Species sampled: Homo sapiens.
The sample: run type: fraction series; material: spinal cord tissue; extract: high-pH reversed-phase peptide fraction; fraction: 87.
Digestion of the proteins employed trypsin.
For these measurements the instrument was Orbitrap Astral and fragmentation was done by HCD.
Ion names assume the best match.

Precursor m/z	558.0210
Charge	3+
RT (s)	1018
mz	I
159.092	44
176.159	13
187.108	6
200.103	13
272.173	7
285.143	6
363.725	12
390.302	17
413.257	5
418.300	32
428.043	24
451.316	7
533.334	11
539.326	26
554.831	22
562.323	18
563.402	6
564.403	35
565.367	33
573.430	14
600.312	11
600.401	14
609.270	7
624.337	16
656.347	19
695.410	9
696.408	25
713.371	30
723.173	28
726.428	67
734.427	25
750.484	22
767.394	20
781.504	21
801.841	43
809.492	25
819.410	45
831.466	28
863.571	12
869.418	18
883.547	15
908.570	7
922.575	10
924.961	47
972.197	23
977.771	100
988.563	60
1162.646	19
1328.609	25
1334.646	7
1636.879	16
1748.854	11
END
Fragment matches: y1 +K(tmtpro) (451.316); y2 +L (564.403); y3 +W (750.484); y4 +L (863.571); b1 +(tmtpro)-L (418.300); b2 +F (565.367); b3 +M (696.408); b4 +I (809.492); b5 +L (922.575); a1 (390.302); internal ILW (413.257); W immonium (159.092)
Putative IDs:
  (tmtpro)-LFMILWLK(tmtpro) [99%]
Precursor mass error: -1.9 ppm | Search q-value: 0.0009 | Order not fixed by the main ion series: none